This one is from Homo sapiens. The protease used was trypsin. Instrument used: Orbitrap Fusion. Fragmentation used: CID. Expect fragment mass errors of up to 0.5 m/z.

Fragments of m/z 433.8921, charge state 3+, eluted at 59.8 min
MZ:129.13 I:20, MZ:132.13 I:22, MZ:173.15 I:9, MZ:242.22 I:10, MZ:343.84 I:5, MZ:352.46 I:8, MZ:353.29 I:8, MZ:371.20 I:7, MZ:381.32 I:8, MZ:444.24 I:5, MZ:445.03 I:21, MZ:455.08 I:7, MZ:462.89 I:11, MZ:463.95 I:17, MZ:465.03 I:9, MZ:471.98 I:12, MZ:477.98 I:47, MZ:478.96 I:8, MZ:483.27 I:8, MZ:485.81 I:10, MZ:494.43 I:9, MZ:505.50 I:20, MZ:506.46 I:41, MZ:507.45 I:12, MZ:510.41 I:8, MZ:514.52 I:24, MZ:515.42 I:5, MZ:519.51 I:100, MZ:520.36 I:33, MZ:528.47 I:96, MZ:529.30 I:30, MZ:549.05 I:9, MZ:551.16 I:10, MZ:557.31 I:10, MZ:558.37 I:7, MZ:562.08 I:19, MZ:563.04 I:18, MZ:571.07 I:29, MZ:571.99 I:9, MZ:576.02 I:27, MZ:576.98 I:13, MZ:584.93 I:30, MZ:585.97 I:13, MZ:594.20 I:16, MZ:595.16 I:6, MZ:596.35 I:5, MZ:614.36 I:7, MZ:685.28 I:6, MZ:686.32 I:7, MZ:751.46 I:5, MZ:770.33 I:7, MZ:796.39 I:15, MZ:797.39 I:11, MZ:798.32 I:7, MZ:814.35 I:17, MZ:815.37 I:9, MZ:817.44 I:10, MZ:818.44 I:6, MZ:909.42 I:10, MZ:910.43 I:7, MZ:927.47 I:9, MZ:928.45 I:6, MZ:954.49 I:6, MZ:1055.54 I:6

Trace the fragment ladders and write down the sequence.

The precursor at m/z 433.8921, charge 3+, has a neutral mass of 1298.654 Da.

y ions: C-terminus first, starting mass water plus a proton (19.018):
y1 132.13: +113.11 = L/I
y ion 483.27: +351.14 = an unread stretch
y ion 614.36: +131.09 = M
MH+ exceeds the last y ion by 685.30, corresponding to an unread stretch

Beginning at a proton (1.007), read the b ions from the N-terminus:
b2 242.22: +241.21 = a gap that could be K/Q + L/I
b3 371.20: +128.98 = E
b ion 557.31: +186.11 = a gap that could be W, or A + D, or E + G, or S + V
b ion 686.32: +129.01 = E
b ion 817.44: +131.12 = M
b ion 954.49: +137.05 = H
b ion 1055.54: +101.05 = T
Delta mass, final b ion to full peptide (MH+ minus water): 226.11 = a gap that could be E + P, or L/I + L/I

From b 1055.54, y 132.13 and the neutral mass: 113.00 = L/I

From these steps alone: {241.21}E{186.11}EMHTLL. I and L are not distinguished.

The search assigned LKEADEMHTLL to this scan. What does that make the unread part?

241.21 = LK (calculated 241.179)
186.11 = AD (calculated 186.064)
Its calculated mass is 1298.654 Da, and the precursor gives 1298.654.

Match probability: 99%
Fragment matches: y1 at 132.13 | y4 at 483.27 | y5 at 614.36 | y10^2 at 594.20 | b2 at 242.22 | b3 at 371.20 | b5 at 557.31 | b6 at 686.32 | b6^2 at 343.84 | b7 at 817.44 | b8 at 954.49 | b8^2 at 477.98 | b9 at 1055.54 | b9^2 at 528.47 | b10^2 at 584.93 | b9-H2O^2 at 519.51 | b10-H2O^2 at 576.02 | b7 M+1 at 818.44